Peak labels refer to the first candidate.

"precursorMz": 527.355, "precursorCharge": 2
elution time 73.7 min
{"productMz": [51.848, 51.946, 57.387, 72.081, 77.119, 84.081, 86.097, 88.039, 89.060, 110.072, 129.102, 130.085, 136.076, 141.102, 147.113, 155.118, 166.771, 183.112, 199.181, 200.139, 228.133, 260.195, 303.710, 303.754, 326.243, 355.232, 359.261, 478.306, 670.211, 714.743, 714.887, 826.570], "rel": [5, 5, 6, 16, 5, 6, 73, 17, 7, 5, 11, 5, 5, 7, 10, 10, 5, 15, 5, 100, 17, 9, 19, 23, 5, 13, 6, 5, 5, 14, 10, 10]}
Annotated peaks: a2 at 200.139; immonium L/I at 86.097; b2 at 228.133; immonium V at 72.081; internal ILQ at 355.232; y1-H2O at 129.102; y7 at 826.570; y1 at 147.113; y2 at 260.195; y3 at 359.261; immonium K-NH3 at 84.081; internal LLV at 326.243; y1-NH3 at 130.085
Leading candidate: NILQLLVLK
Confidence: 0.98
Modifications: none | Elemental formula: C50H92N12O12 | Calculated mass: 1052.6958 Da | Intensity explained: 62% | Bond coverage: 4 of 8 | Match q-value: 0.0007 | Observed mass: 1052.695 Da

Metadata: In terms of species, the sample is from Fructobacillus tropaeoli. The sample: strain: CRL 2034; material: cell-free extract; medium: MRSf; time: 24 h growth; extract: size-exclusion chromatography selenium peak fraction, trypsin digest. Peptides were produced with trypsin as the protease. Instrument and fragmentation method: Q Exactive HF, HCD.